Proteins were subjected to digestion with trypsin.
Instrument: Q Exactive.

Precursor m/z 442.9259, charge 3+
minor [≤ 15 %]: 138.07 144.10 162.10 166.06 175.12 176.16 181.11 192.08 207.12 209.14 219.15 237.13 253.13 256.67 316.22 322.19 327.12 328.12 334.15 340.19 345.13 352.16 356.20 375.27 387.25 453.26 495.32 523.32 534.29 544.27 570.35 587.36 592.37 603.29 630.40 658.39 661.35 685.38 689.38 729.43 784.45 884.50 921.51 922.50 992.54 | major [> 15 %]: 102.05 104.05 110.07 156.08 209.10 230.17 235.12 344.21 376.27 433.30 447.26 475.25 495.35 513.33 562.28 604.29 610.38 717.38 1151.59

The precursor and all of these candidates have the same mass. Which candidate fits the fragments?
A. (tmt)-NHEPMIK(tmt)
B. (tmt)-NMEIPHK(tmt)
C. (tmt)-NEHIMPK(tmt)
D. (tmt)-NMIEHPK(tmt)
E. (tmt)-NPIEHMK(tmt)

B
The counts of b and y ions that match are 2 for A, 7 for B, 2 for C, 5 for D and 2 for E.

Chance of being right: 0.98
Peak annotations:
mz,ion
102.05,E immonium
104.05,M immonium
110.07,H immonium
207.12,internal PH-CO
230.17,tag ion
235.12,internal PH
316.22,a1
340.19,internal EIP
344.21,b1
376.27,y1
447.26,a2
475.25,b2
495.32,y2-H2O
513.33,y2
592.37,y3-H2O
604.29,b3
610.38,y3
689.38,a4
717.38,b4